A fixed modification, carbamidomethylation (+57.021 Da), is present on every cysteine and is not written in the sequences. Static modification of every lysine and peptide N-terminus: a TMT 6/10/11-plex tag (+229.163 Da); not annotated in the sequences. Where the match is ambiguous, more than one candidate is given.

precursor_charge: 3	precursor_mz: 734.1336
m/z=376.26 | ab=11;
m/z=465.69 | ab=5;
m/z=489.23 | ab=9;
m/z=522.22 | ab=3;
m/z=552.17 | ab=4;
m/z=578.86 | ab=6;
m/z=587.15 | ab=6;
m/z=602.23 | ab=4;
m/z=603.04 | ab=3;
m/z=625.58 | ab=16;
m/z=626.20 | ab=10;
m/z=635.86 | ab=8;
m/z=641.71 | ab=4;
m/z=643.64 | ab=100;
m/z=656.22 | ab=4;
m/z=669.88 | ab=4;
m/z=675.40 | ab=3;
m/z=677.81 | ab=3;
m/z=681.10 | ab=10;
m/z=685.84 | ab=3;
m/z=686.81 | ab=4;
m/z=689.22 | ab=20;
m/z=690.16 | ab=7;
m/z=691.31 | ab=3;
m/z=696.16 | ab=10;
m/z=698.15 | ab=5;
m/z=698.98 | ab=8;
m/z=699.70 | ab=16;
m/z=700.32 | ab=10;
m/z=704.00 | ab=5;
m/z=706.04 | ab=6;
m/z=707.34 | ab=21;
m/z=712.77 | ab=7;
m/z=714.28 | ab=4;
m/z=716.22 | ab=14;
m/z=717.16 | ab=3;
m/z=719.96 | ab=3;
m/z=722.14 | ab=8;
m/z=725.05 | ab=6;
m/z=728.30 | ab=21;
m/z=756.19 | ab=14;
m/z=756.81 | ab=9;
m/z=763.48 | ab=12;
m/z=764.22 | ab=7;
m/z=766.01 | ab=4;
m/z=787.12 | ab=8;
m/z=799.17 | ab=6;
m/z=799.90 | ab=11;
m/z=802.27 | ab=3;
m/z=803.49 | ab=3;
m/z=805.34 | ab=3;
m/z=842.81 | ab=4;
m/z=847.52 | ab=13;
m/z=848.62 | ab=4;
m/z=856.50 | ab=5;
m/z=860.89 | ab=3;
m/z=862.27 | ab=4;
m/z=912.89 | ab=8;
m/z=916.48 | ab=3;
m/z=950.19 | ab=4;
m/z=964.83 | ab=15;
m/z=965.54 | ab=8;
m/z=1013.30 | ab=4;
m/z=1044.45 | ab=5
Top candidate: KVEDLLNQISLLK [99%]
Modifications: only the fixed ones; Formula: C92[13C]12H181N20[15N]3O27; Calculated monoisotopic mass: 2199.3811 Da; Precursor error: -1.0 ppm; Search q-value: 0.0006; Protein's organism: Mus musculus
Fragment ions:
| m/z | ion |
|---|---|
| 376.26 | y1 |
| 489.23 | y2 |
| 602.23 | y3 |
| 689.22 | y4 |
| 690.16 | y4 13C |
| 699.70 | b8++ |
| 728.30 | precursor-H2O+++ |
| 756.19 | b9++ |
| 799.90 | b10++ |
| 847.52 | b11-H2O++ |
| 856.50 | b11++ |
| 912.89 | b12++ |
| 1044.45 | y7 |

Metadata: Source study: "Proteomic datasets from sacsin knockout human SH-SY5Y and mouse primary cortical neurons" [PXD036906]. Species sampled: Mus musculus. Digestion of the proteins employed trypsin. The data were collected using CID fragmentation. The fragment scans are low resolution (about ±0.5 m/z).